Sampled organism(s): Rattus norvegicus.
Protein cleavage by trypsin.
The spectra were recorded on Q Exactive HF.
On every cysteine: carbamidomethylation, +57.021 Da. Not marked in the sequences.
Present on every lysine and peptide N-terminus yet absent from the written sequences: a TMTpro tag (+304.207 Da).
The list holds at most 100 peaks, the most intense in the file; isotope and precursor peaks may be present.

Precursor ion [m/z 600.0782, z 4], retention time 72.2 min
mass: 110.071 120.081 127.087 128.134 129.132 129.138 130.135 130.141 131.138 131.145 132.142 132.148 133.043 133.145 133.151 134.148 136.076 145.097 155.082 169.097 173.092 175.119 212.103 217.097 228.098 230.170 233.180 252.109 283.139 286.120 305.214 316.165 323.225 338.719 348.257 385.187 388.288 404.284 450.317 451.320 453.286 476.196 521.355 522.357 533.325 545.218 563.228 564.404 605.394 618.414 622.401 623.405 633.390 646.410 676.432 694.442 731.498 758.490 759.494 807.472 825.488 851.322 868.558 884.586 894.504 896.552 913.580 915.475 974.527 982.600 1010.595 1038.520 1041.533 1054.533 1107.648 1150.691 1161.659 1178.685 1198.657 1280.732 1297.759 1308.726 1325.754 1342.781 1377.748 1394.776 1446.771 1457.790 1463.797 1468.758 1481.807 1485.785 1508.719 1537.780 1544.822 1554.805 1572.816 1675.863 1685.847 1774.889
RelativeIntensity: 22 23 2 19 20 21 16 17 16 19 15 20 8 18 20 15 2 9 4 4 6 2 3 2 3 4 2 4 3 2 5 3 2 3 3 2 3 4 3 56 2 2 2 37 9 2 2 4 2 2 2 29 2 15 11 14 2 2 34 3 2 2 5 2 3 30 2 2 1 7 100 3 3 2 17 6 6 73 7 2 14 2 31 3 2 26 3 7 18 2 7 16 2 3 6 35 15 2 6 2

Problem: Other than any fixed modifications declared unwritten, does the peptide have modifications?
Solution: Negative.

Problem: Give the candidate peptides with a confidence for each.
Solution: VELLHNPAFCSMATAK
Probability correct: 0.99

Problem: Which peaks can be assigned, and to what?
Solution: 451.320 is y1 +K | 522.357 is y2 +A | 623.405 is y3 +T | 694.442 is y4 +A | 825.488 is y5 +M | 404.284 is b1 +V | 533.325 is b2 +E | 646.410 is b3 +L | 759.494 is b4 +L | 896.552 is b5 +H | 1010.595 is b6 +N | 1107.648 is b7 +P | 1178.685 is b8 +A | 1325.754 is b9 +F | 1485.785 is b10 +C | 1572.816 is b11 +S | 1774.889 is b13 +MA | 605.394 is y3-H2O | 676.432 is y4-H2O | 338.719 is y4-H2O^2 | 807.472 is y5-H2O | 894.504 is y6-H2O | 1054.533 is y7-H2O | 1161.659 is b8-NH3 | 1308.726 is b9-NH3 | 1468.758 is b10-NH3 | 1554.805 is b11-H2O | 1685.847 is b12-H2O | 618.414 is a3 | 731.498 is a4 | 868.558 is a5 | 982.600 is a6 | 1150.691 is a8 | 1297.759 is a9 | 1457.790 is a10 | 1544.822 is a11 | 145.097 is int AT-CO | 155.082 is int AT-H2O | 169.097 is int PA | 173.092 is int AT | 212.103 is int NP | 252.109 is int HN | 283.139 is int NPA | 316.165 is int PAF | 476.196 is int PAFC | 563.228 is int PAFCS | 110.071 is imm H | 120.081 is imm F | 133.043 is imm C(cam) | 305.214 is tag ion | 128.134 is reporter | 129.132 is reporter | 129.138 is reporter | 130.135 is reporter | 130.141 is reporter | 131.138 is reporter | 131.145 is reporter | 132.142 is reporter | 132.148 is reporter | 133.145 is reporter | 133.151 is reporter | 134.148 is reporter

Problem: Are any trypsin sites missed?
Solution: None were missed.